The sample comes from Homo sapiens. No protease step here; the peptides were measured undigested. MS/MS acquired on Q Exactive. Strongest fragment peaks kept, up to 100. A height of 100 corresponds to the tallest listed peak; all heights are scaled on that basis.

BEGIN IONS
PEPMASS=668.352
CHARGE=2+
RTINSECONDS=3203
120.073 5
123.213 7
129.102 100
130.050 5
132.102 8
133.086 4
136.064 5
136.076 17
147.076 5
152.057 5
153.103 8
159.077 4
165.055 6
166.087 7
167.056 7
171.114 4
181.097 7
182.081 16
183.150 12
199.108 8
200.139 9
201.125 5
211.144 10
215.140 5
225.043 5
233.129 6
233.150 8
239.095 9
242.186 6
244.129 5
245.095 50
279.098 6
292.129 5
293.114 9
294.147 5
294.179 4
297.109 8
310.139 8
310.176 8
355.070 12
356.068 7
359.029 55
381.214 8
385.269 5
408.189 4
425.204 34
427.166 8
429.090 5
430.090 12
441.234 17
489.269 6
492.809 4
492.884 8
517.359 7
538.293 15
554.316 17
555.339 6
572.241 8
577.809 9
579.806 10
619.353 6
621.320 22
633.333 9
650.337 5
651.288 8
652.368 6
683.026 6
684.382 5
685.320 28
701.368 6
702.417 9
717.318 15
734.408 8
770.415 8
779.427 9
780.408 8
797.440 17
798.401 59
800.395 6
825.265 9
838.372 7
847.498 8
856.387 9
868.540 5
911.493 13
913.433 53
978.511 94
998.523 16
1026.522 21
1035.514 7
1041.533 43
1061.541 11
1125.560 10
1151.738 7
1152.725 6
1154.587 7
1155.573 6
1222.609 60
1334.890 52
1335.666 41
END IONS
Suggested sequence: IPM[+15.9949]PTEIIKDY (almost certain)
Cleavages seen: 10 of 10
Protein match: Rotatin (RTTN, Q86VV8)
Location: 1445-1455
Residues whose order the peaks leave open: none
Ion assignments: 182.081 = y1 | 297.109 = y2 | 425.204 = y3 | 538.293 = y4 | 780.408 = y6 | 441.234 = y7^2 | 978.511 = y8 | 1125.560 = y9 | 1222.609 = y10 | 211.144 = b2 | 685.320 = b6 | 798.401 = b7 | 911.493 = b8 | 577.809 = b10^2 | 279.098 = y2-H2O | 294.179 = b3-CH4SO | 621.320 = b6-CH4SO | 734.408 = b7-CH4SO | 847.498 = b8-CH4SO | 183.150 = a2 | 770.415 = a7 | 554.316 = PTEII internal | 572.241 = PM[+15.9949]PTE internal | 136.076 = immonium Y